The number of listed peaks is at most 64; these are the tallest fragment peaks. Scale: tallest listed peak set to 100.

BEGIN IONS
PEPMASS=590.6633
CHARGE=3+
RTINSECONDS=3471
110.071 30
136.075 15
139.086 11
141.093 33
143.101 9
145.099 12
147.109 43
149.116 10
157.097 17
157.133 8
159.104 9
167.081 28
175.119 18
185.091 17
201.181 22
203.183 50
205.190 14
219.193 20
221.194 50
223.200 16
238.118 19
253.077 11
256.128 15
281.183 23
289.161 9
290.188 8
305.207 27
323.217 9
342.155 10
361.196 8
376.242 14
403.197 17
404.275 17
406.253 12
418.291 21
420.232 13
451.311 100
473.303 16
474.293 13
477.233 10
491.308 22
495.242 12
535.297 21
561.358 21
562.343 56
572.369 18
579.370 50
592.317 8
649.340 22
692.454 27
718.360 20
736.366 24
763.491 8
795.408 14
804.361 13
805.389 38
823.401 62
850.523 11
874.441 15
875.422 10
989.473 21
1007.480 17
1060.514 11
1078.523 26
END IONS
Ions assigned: {"y1": 451.311, "b6": 823.401, "y2-NH3": 562.343, "y2": 579.370, "b6-H2O": 805.389, "int SP-H2O": 167.081, "y3": 692.454, "cleaved tag": 305.207, "b9": 1078.523, "b5": 736.366, "b4": 649.340, "y2-H2O": 561.358, "b2": 535.297, "b8-H2O": 989.473, "b5-H2O": 718.360, "int PSA-H2O": 238.118, "int SP": 185.091, "int SP-CO": 157.097, "b8": 1007.480, "int PSA": 256.128, "a6": 795.408, "y6++": 474.293, "b1": 406.253, "y5": 850.523, "b9-H2O": 1060.514, "y2++": 290.188, "y4": 763.491, "b3": 592.317}
ID: (itraq8)-TEGGSSPSALQK(itraq8)
Estimated probability: 99%
Modifications: an iTRAQ 8-plex tag on the N-terminus and an iTRAQ 8-plex tag on K12
Molecular formula: C61[13C]14H128N20[15N]2O26
Calculated monoisotopic mass: 1768.9781 Da
Explained intensity: 53%
Bond coverage: 11 of 11
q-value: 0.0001
Precursor neutral mass: 1768.968 Da
Order not shown by the fragments: none

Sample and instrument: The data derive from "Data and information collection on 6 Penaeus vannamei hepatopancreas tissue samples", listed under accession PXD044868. Sample from Penaeus vannamei. Hepatopancreas protein extraction, iTRAQ labelling of pooled subgroups (3 per group), LC-MS/MS on a Q Exactive HF. The sample: material: hepatopancreas; treatment: white spot syndrome virus infection; time: 12 h post infection. The enzyme used for digestion was trypsin. MS used: Q Exactive HF.